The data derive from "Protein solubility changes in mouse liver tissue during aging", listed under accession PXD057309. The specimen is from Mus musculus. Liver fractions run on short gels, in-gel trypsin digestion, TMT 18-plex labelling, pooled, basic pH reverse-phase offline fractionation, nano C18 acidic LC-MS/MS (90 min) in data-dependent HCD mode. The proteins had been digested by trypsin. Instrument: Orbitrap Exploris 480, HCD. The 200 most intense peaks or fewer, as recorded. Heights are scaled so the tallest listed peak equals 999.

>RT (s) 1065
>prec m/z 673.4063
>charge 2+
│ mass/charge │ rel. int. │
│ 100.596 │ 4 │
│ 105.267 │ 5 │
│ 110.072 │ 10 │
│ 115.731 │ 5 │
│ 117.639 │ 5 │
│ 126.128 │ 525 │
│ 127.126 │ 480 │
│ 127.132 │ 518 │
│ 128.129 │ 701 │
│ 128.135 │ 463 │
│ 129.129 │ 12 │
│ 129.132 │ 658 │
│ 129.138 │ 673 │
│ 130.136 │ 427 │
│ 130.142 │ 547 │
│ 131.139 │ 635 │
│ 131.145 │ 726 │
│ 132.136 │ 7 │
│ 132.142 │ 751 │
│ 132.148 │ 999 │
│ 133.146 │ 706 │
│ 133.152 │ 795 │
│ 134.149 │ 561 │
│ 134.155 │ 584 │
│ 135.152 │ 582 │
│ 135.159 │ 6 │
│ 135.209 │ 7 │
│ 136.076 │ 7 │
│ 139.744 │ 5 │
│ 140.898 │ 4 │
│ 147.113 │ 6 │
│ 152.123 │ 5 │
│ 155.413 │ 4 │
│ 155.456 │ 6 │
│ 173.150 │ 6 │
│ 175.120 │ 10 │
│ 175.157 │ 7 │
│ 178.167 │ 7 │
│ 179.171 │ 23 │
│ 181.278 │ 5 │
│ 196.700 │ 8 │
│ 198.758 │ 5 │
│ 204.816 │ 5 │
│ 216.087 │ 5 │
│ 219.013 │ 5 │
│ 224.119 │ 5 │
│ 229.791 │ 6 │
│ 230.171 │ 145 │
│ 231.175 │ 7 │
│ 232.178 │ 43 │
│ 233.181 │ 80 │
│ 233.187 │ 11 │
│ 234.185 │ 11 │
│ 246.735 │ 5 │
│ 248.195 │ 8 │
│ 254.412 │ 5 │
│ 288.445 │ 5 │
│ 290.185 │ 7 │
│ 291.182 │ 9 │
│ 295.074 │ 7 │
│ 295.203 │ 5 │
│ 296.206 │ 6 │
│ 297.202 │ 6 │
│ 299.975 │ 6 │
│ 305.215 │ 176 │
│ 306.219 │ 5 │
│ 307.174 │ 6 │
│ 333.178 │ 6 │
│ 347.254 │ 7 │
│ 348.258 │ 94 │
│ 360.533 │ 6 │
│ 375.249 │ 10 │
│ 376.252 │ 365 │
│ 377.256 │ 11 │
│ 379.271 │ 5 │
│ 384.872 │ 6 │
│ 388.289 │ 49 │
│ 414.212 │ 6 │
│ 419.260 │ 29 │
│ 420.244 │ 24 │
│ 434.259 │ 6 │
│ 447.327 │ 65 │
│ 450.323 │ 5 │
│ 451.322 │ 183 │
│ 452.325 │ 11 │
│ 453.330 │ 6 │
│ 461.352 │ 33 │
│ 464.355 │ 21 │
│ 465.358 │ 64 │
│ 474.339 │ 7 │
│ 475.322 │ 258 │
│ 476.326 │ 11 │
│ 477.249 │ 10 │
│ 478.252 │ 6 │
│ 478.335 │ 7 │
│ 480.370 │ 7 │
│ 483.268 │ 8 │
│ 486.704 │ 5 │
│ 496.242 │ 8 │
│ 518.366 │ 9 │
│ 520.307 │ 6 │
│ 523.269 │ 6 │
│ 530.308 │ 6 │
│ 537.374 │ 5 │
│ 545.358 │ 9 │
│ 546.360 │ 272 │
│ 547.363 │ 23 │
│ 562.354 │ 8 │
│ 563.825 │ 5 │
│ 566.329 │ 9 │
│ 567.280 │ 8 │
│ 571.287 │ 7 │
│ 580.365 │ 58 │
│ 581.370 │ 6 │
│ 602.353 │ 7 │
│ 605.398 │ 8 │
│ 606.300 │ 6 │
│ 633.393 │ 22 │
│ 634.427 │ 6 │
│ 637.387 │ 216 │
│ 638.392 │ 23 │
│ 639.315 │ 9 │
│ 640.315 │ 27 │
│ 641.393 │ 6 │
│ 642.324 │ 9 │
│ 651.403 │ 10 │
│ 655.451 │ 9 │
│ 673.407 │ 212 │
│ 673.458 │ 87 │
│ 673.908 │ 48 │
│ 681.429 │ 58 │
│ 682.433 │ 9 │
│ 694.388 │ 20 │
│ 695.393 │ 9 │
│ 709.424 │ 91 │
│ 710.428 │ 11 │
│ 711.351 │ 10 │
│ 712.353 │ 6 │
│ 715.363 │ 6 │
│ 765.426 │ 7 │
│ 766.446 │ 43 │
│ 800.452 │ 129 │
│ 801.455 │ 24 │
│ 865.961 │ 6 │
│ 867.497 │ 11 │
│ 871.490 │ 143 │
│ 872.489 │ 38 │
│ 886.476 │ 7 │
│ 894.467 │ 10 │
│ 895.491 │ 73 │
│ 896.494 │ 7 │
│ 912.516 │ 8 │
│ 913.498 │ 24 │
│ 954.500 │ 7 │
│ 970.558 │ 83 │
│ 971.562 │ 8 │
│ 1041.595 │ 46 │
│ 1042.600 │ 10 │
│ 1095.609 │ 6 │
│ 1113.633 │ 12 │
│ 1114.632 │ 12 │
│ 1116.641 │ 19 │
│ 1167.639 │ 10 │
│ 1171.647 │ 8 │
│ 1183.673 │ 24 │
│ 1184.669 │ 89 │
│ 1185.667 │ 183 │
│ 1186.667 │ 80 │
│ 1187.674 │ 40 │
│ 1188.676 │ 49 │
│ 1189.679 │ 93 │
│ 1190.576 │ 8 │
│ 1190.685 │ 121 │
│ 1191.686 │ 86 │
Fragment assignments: 126.128 tag reporter; 127.126 tag reporter; 127.132 tag reporter; 128.129 tag reporter; 128.135 tag reporter; 129.129 tag reporter; 129.132 tag reporter; 129.138 tag reporter; 130.136 tag reporter; 130.142 tag reporter; 131.139 tag reporter; 131.145 tag reporter; 132.136 tag reporter; 132.142 tag reporter; 132.148 tag reporter; 133.146 tag reporter; 133.152 tag reporter; 134.149 tag reporter; 134.155 tag reporter; 135.152 tag reporter; 135.159 tag reporter; 136.076 Y immonium; 305.215 intact tag; 306.219 intact tag 13C; 348.258 a1; 376.252 b1; 377.256 b1 13C; 447.327 a2; 451.322 y1; 452.325 y1 13C; 453.330 y1 13C2; 475.322 b2; 476.326 b2 13C; 518.366 a3; 546.360 b3; 547.363 b3 13C; 562.354 y2-H2O; 580.365 y2; 581.370 y2 13C; 637.387 y3; 638.392 y3 13C; 673.407 precursor²⁺; 673.908 precursor²⁺ 13C; 681.429 a4; 682.433 a4 13C; 709.424 b4; 710.428 b4 13C; 766.446 b5; 800.452 y4; 801.455 y4 13C; 867.497 a6; 871.490 y5; 872.489 y5 13C; 895.491 b6; 896.494 b6 13C; 970.558 y6; 971.562 y6 13C
ID: (+304.21)-AVAYGEK(+304.21)
Conf.: high, 99%
Other contenders: none close
PTMs: a TMTpro tag on the N-terminus and a TMTpro tag on K7
Calculated monoisotopic mass: 1344.7898 Da
Error: +6.1 ppm
Share of listed intensity explained: 87%
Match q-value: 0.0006
Protein: Sialate O-acetylesterase (Siae, P70665)
Neutral mass: 1344.798 Da
Order not shown by the fragments: none